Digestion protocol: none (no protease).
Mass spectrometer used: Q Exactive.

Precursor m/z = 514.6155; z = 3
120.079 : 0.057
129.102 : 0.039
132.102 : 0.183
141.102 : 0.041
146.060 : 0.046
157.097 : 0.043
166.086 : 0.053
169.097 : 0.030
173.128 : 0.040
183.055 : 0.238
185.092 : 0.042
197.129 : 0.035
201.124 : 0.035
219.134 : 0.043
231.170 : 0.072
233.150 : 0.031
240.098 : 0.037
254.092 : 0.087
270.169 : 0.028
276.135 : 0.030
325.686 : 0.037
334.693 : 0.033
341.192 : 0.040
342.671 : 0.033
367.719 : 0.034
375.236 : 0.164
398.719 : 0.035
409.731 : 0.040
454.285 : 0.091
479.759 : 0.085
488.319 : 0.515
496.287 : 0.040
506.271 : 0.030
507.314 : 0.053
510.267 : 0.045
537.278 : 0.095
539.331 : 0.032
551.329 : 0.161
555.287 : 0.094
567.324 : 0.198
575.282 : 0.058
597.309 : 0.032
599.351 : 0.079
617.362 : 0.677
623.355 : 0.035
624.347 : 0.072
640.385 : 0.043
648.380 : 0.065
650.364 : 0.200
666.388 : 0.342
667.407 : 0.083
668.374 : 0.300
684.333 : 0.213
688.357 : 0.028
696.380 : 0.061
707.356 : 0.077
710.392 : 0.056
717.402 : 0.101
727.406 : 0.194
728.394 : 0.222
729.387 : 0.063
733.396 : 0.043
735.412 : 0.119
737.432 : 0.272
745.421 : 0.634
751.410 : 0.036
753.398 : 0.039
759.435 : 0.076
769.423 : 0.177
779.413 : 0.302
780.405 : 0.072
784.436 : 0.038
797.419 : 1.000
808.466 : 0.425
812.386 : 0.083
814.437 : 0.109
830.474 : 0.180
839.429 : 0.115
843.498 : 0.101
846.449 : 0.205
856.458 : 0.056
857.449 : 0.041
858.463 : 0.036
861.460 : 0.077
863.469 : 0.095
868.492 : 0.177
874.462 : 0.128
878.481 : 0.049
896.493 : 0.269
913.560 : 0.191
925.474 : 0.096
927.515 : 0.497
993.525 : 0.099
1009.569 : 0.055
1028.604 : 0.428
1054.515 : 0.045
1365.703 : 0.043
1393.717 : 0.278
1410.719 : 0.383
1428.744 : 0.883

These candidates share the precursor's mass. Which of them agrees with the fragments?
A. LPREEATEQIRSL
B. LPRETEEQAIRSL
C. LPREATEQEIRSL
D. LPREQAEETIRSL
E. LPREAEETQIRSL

Answer: C (LPREATEQEIRSL). Matching b and y ions: 11 for A, 8 for B, 15 for C, 9 for D and 10 for E.

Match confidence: 0.99
Interpreted peaks: [(797.419, "b7"), (1428.744, "y12"), (617.362, "y5"), (745.421, "y6"), (488.319, "y4"), (779.413, "b7-H2O"), (668.374, "b6"), (1393.717, "b12-NH3"), (728.394, "y6-NH3"), (684.333, "int. PREATE"), (650.364, "b6-H2O"), (567.324, "b5"), (727.406, "y6-H2O"), (132.102, "y1"), (769.423, "a7"), (375.236, "y3"), (874.462, "y7"), (925.474, "b8"), (555.287, "int. PREAT"), (599.351, "y5-H2O"), (856.458, "y7-H2O"), (1054.515, "b9"), (219.134, "y2"), (496.287, "b4"), (325.686, "b6-H2O++"), (201.124, "y2-H2O"), (334.693, "b6++"), (539.331, "a5")]